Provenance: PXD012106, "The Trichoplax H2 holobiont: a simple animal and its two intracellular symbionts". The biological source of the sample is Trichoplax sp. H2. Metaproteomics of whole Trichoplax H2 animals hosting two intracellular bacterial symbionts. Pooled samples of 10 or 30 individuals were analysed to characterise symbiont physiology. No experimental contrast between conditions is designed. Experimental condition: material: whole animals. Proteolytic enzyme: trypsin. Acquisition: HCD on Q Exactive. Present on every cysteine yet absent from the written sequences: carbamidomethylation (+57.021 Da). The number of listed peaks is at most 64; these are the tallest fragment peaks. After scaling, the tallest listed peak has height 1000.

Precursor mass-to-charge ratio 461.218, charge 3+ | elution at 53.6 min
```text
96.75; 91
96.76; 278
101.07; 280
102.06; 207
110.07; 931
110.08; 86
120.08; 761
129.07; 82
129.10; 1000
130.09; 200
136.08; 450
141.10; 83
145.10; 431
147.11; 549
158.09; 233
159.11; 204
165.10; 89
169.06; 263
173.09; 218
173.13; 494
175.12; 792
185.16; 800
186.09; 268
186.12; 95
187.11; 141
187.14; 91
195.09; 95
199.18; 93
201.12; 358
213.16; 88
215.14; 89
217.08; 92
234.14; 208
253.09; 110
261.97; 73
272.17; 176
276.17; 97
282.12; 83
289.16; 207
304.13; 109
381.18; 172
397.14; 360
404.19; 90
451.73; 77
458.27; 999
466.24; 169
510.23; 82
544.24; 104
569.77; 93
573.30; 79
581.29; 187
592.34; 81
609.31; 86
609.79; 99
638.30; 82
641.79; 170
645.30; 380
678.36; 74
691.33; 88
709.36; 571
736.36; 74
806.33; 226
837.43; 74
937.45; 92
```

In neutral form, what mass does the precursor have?
First m/z − 1.00728, then × 3: 1380.632 Da.

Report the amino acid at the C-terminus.
K, lysine.

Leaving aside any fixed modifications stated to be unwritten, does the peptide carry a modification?
Yes. Modification list: oxidation on M10.

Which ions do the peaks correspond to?
147.11	y1
234.14	y2
544.24	y4
645.30	y5
569.77	y9(2+)
641.79	y11(2+)
187.11	b2
381.18	b4
609.31	b6
129.10	y1-18
130.09	y1-17
581.29	y5-64
937.45	y8-64
609.79	y11-64(2+)
159.11	a2
282.12	SGH internal
397.14	SGHD internal
101.07	Imm-Q
110.07	Imm-H
136.08	Imm-Y

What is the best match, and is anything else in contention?
VSGHDLQTYM[+15.9949]SK (0.99)